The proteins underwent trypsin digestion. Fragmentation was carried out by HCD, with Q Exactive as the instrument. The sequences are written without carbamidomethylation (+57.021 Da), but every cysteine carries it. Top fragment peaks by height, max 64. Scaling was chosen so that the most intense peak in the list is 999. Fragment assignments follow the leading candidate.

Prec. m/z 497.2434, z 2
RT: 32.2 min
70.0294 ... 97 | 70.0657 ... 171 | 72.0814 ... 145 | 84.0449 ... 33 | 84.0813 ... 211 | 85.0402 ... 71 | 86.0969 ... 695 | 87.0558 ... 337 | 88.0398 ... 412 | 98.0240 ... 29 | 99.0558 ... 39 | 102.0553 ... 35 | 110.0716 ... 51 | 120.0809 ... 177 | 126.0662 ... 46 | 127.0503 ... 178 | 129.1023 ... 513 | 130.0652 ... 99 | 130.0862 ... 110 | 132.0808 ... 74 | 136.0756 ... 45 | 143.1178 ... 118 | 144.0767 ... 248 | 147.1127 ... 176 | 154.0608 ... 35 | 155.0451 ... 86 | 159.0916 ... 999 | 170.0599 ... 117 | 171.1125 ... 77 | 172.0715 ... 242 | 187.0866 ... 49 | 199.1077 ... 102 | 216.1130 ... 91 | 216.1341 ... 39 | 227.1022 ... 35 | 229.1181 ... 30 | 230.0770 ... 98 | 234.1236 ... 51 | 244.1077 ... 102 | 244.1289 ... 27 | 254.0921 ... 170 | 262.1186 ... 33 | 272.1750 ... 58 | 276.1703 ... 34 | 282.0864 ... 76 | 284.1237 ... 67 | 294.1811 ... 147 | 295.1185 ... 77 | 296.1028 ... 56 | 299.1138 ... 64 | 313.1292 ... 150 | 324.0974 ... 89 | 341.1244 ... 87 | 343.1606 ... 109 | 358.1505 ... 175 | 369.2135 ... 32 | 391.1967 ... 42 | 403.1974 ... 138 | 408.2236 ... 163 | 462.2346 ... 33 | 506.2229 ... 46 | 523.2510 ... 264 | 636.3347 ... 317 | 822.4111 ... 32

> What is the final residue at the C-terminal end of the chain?
That is lysine (K).

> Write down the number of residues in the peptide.
8 residues in total.

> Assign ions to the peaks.
y(1)	147.1127
y(2)	294.1811
y(3)	408.2236
y(4)	523.2510
y(5)	636.3347
y(6)	822.4111
b(2)	172.0715
b(3)	358.1505
y(1)-H2O	129.1023
y(1)-NH3	130.0862
y(2)-H2O	276.1703
y(3)-NH3	391.1967
y(4)-NH3	506.2229
y(6)-NH3++	403.1974
b(2)-H2O	154.0608
b(2)-NH3	155.0451
b(3)-NH3	341.1244
a(1)	87.0558
a(2)	144.0767
internal GW-CO	216.1130
internal ID	229.1181
internal DN	230.0770
internal NF-CO	234.1236
internal GW	244.1077
internal NF	262.1186
internal IDN	343.1606
K-NH3 immonium	84.0813
L/I immonium	86.0969
D immonium	88.0398
F immonium	120.0809
W immonium	159.0916

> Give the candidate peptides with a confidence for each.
{"NGWIDNFK": "very high, 99%"}